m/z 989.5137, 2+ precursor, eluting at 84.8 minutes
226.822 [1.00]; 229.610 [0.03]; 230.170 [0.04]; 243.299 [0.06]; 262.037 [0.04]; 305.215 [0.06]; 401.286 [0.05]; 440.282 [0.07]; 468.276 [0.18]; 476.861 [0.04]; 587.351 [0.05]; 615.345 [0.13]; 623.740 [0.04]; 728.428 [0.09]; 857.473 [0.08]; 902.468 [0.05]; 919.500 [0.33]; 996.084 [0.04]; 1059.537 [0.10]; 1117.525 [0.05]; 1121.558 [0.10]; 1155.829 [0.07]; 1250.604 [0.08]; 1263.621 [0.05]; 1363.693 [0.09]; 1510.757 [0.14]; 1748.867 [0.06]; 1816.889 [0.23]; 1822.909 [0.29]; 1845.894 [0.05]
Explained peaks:
m/z 401.286: y3+
m/z 587.351: y5+
m/z 919.500: y8+
m/z 1121.558: y10+
m/z 1250.604: y11+
m/z 1363.693: y12+
m/z 1510.757: y13+
m/z 468.276: b1+
m/z 615.345: b2+
m/z 728.428: b3+
m/z 857.473: b4+
m/z 1059.537: b6+
m/z 1263.621: b8+
m/z 902.468: y8-NH3+
m/z 440.282: a1+
m/z 305.215: whole tag
Possible peptides:
* (+304.21)-YFLESDFGQGEILR, 99%
Modifications: a TMTpro tag on the N-terminus
Monoisotopic mass: 1977.0168 Da
Precursor mass error: -2.0 ppm
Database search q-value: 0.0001
Organism: Bdellovibrio bacteriovorus
Neutral mass: 1977.013 Da
Residues the ladder does not order: S5-D6, F7-G8, G10-E11, I12-R14

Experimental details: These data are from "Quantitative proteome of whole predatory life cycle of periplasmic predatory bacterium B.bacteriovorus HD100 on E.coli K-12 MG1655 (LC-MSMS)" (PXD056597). Origin (species): Bdellovibrio bacteriovorus HD100. Sample conditions: strain: HD100 and K-12 MG1655; material: cell pellet; genotype: wild type; medium: Ca/HEPES buffer. Proteolysis was carried out with trypsin. The data come from Orbitrap Fusion Lumos.